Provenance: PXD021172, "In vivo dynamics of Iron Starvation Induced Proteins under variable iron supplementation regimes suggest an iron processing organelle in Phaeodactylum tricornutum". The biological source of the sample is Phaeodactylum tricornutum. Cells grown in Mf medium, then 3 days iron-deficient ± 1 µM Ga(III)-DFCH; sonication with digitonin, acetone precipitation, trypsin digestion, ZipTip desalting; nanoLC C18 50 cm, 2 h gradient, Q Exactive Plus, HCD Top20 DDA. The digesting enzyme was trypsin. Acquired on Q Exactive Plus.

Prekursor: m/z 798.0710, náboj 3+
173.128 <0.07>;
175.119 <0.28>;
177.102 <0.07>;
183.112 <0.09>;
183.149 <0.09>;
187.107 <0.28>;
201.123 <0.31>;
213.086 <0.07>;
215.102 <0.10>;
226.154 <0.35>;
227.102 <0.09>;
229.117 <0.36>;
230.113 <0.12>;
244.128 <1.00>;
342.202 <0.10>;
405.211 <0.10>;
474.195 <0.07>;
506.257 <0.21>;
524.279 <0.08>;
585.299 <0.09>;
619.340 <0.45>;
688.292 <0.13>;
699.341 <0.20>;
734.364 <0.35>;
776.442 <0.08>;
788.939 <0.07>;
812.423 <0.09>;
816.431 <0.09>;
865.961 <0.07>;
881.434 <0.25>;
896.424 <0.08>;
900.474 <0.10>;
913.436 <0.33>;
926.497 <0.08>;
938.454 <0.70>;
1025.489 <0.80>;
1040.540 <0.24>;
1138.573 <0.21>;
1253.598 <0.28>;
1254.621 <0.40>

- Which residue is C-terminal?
  The residue is arginine (R).

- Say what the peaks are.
  y1 +R 175.119; y3 +TE 405.211; y4 +T 506.257; y5 +L 619.340; y6 +D 734.364; y7 +F 881.434; y8 +G 938.454; y9 +S 1025.489; y10 +L 1138.573; y11 +D 1253.598; y16++ 913.436; b2 +LD 229.117; b3 +L 342.202; b8 926.497; b9 +N 1040.540; a2 201.123; int(VD-CO) 187.107; int(PD) 213.086; int(VD) 215.102; int(PK) 226.154; int(PDFN) 474.195; int(PKPDF) 585.299; int(PDFNVD) 688.292; int(PKPDFN) 699.341

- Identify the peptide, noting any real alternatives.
  LDLPKPDFNVDLSGFDLTTER (prob. 99%)

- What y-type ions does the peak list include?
  y1, y3, y4, y5, y6, y7, y8, y9, y10, y11 and y16.